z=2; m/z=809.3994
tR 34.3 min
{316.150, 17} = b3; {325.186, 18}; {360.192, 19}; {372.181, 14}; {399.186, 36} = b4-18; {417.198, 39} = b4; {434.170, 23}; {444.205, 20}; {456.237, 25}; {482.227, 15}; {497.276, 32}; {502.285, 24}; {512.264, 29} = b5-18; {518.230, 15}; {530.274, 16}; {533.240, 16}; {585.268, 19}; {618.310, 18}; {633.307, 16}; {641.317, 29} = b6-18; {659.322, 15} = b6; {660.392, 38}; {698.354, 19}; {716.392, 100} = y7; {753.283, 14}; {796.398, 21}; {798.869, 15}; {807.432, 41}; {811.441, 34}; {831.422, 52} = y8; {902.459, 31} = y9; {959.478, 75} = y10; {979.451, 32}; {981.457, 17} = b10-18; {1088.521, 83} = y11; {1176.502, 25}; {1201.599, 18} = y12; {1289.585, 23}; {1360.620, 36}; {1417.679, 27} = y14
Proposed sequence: TVDTLEGADPSSLANK
Confidence: 0.99
Other candidates: nothing close
Intensity explained: 49%
Backbone bonds with an ion: 8 of 15
Observed mass: 1616.784 Da
Order taken from the database: T1-V2, P10-K16

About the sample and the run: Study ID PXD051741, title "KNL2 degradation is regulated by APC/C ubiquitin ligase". The biological material was derived from Arabidopsis thaliana. Experimental condition: extract: IgG bead affinity purification, in-gel tryptic digest. enzyme=trypsin. The instrument used was maXis.